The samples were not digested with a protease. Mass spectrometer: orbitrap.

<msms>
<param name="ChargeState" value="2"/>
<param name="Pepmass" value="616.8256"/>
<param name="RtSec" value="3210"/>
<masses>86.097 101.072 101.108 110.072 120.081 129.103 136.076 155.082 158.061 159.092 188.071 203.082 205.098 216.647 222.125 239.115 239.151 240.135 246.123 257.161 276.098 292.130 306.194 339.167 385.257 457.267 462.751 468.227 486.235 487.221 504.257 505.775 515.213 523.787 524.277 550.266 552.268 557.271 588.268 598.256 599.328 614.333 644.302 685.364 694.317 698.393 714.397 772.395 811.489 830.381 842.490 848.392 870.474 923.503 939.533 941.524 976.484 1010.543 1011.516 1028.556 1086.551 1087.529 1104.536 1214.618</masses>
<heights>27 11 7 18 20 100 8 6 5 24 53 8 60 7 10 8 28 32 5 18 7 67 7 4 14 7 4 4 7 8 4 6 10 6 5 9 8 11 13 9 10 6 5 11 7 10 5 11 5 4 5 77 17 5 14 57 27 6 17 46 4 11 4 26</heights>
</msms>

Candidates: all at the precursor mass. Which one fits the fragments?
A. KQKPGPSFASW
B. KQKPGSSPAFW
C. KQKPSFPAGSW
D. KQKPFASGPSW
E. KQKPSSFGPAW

A
b and y ions that find a matching peak: 11 for A, 8 for B, 9 for C, 9 for D and 7 for E.

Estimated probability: 99%
Matched peaks: y1 at 205.098, y2 at 292.130, y6 at 694.317, y8 at 848.392, y9 at 976.484, y10 at 1104.536, b2 at 257.161, b3 at 385.257, b8 at 870.474, b9 at 941.524, b10 at 1028.556, y8-18 at 830.381, y10-18 at 1086.551, y10-17 at 1087.529, b2-18 at 239.151, b2-17 at 240.135, b9-18 at 923.503, b9-17(2+) at 462.751, b10-18 at 1010.543, b10-17 at 1011.516, b10-18(2+) at 505.775, a1 at 101.108, a8 at 842.490, int. PG at 155.082, int. PGPS at 339.167, int. PGPSF at 486.235, int. PGPSFA at 557.271, imm(Q) at 101.072, imm(F) at 120.081, imm(W) at 159.092